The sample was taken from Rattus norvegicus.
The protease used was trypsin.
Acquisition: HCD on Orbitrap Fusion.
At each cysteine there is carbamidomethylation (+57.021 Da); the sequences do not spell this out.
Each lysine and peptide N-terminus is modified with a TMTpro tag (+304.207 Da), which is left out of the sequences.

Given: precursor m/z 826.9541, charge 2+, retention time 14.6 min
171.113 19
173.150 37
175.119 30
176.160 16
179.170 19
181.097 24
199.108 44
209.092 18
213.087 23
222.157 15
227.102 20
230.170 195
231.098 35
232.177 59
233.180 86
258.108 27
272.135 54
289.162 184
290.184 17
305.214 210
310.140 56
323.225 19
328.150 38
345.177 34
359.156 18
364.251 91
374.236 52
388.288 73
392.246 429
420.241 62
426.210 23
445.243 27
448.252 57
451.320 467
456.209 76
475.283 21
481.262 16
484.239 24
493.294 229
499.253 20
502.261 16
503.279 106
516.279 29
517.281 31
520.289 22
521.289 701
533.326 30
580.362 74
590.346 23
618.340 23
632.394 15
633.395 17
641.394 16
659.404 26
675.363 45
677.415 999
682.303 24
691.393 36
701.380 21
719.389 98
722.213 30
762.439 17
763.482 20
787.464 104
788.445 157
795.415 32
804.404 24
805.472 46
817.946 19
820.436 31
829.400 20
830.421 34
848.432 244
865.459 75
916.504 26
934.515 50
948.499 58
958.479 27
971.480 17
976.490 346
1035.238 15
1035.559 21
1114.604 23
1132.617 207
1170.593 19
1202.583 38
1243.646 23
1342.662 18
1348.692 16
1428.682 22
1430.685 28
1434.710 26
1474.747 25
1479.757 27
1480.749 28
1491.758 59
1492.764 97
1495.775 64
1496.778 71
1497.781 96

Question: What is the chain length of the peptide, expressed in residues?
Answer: The peptide has 9 residues.

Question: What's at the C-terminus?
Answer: K = lysine.

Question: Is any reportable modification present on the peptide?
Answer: Negative.

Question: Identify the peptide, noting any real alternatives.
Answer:
  SEPTEQPEK, very strong, 99%

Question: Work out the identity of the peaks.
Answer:
* 677.42 = y3
* 521.29 = b2
* 451.32 = y1
* 392.25 = b1
* 976.49 = b6
* 848.43 = b5
* 493.29 = a2
* 305.21 = whole tag
* 1132.62 = y7
* 788.45 = y4-NH3
* 503.28 = b2-H2O
* 787.46 = y4-H2O
* 719.39 = b4
* 364.25 = a1
* 456.21 = int. PTEQ
* 580.36 = y2
* 948.50 = a6
* 310.14 = int. EPT-H2O
* 934.52 = y5
* 805.47 = y4
* 199.11 = int. PT
* 1202.58 = b8
* 328.15 = int. EPT
* 691.39 = a4
* 231.10 = int. TE
* 830.42 = b5-H2O
* 820.44 = a5
* 258.11 = int. EQ
* 958.48 = b6-H2O
* 659.40 = y3-H2O
* 916.50 = y5-H2O
* 181.10 = int. PT-H2O
* 682.30 = int. PTEQPE
* 590.35 = a3
* 1114.60 = y7-H2O
* 618.34 = b3
* 213.09 = int. TE-H2O
* 1243.65 = y8-H2O
* 701.38 = b4-H2O
* 1035.56 = y6
* 227.10 = int. EP
* 171.11 = int. PT-CO
* 817.95 = precursor-H2O++
* 359.16 = int. TEQ
* 209.09 = int. EP-H2O

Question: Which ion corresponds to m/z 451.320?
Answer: The peak at m/z 451.320 is the ion y1, which here means the last residue (K), charge 1+.

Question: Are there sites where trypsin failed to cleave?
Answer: None.

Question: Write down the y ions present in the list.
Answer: y1, y2, y3, y4, y5, y6 and y7.